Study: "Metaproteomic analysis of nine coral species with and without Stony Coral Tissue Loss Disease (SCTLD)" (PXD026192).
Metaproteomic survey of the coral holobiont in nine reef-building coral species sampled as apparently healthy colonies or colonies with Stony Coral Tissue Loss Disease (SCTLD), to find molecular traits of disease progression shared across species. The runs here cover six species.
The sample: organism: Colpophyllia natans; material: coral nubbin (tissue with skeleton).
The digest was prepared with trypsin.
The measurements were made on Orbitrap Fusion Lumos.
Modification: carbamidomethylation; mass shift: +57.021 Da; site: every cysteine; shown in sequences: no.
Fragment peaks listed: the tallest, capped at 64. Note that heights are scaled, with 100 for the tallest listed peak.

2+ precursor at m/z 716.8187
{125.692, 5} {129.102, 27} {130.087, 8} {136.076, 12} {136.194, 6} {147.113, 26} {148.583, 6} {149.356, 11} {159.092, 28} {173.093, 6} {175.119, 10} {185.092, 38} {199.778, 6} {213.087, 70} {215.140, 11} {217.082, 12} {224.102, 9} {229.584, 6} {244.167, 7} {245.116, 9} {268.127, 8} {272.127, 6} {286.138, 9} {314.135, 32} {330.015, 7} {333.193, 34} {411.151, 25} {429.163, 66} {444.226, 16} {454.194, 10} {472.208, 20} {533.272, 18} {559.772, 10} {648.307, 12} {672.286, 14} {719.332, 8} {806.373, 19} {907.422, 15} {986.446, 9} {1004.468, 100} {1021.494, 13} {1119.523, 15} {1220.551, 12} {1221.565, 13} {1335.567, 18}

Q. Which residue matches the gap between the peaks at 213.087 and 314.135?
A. For a gap of 101.048, the match is threonine (T), with residue mass 101.048.

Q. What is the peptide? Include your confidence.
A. PDTDPTASDAEWK (near certain)

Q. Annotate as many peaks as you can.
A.
| m/z | ion |
|---|---|
| 147.113 | y1 |
| 333.193 | y2 |
| 533.272 | y4 |
| 806.373 | y7 |
| 907.422 | y8 |
| 1004.468 | y9 |
| 1220.551 | y11 |
| 1335.567 | y12 |
| 213.087 | b2 |
| 314.135 | b3 |
| 429.163 | b4 |
| 129.102 | y1-H2O |
| 130.087 | y1-NH3 |
| 444.226 | y3-H2O |
| 411.151 | b4-H2O |
| 185.092 | a2 |
| 286.138 | a3 |
| 173.093 | int TA |
| 217.082 | int DT |
| 472.208 | int PTASD |
| 159.092 | imm(W) |